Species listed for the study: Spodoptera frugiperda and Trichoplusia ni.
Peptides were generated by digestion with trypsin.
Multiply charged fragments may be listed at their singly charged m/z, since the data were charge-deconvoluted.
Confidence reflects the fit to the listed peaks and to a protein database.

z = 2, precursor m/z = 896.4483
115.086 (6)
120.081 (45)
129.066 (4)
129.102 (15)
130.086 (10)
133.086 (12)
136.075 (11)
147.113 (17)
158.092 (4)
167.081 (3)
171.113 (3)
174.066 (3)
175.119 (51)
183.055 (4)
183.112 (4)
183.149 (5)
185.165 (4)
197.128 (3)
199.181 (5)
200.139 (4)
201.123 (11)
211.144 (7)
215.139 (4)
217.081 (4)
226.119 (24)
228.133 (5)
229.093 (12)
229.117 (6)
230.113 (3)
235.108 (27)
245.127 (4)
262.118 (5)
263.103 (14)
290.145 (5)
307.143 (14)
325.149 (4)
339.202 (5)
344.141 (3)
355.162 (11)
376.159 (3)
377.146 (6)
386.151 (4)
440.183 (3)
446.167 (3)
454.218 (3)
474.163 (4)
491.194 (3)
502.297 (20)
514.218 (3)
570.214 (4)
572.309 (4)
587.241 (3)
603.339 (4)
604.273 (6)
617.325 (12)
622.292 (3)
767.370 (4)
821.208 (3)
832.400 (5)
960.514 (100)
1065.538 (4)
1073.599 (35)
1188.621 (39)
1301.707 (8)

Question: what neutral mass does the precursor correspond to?
From (m/z − 1.00728) × 2 we get 1790.882 Da.

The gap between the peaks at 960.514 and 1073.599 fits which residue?
The spacing of 113.085 matches leucine or isoleucine (L/I), whose residue mass is 113.084.

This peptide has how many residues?
15 residues.

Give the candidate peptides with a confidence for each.
DFNNLDLPFVDLVDR, probability 99%

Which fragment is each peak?
y8 at 960.514, y1 at 175.119, immonium F at 120.081, y10 at 1188.621, y9 at 1073.599, a2 at 235.108, y4 at 502.297, b2 at 263.103, internal NN at 229.093, y5 at 617.325, internal LD-CO at 201.123, y11 at 1301.707, internal LP at 211.144, b5 at 604.273, b3 at 377.146, internal LD at 229.117, internal NL at 228.133, y2 at 290.145, internal LP-CO at 183.149, internal FN at 262.118, b4-NH3 at 474.163, y1-NH3 at 158.092, internal NL-CO at 200.139, internal PF at 245.127, internal PFVDL at 572.309, b5-NH3 at 587.241, internal FNN at 376.159

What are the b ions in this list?
b2, b3 and b5.

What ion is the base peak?
What appears at m/z 960.514 is y8, namely the last 8 residues (PFVDLVDR), charge 1+.

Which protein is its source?
Phospholipase (LOC118263587, A0A9R0EA67, Spodoptera frugiperda), residues 849 to 863 (shared; other genes: 2).

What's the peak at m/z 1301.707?
The ion at m/z 1301.707 is y11, corresponding to the last 11 residues (LDLPFVDLVDR), charge 1+.